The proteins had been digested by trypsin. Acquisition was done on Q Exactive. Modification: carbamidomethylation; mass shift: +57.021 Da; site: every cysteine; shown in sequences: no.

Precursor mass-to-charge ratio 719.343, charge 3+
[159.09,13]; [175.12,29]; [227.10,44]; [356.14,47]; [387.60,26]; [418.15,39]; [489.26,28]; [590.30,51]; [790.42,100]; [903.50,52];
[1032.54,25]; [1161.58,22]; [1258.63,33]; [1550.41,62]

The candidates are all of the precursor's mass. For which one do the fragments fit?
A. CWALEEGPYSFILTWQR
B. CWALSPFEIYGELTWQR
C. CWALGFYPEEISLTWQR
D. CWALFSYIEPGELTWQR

Candidate C. Totals of matched b and y ions: 4 for A, 4 for B, 9 for C and 4 for D.

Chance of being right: 0.99
Identified fragments:
175.12,y1 +R
489.26,y3 +WQ
590.30,y4 +T
790.42,y6 +SL
903.50,y7 +I
1032.54,y8 +E
1161.58,y9 +E
1258.63,y10 +P
418.15,b3 +CWA
227.10,int. PE
356.14,int. PEE
159.09,immonium W